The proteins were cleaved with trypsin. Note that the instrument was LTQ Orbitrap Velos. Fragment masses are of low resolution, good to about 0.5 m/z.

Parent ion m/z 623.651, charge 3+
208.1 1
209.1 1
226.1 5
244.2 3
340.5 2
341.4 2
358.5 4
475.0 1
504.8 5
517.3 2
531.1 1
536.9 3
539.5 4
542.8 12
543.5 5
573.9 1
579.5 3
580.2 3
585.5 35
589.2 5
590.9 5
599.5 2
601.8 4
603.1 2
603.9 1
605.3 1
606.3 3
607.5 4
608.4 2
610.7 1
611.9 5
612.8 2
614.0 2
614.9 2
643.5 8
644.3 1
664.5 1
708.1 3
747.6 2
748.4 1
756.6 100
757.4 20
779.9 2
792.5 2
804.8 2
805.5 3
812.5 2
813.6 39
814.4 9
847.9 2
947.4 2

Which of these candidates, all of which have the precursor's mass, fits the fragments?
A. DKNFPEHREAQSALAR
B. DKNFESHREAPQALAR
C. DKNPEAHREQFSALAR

Answer: C
Count of matched b and y ions: 10 for A, 8 for B and 15 for C.

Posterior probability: 0.99
Identified fragments:
y5+: 517.3
y11++: 643.5
y12++: 708.1
y13++: 756.6
y14++: 813.6
y14+++: 542.8
y15+++: 585.5
b2+: 244.2
b14++: 812.5
b15++: 847.9
b2-H2O+: 226.1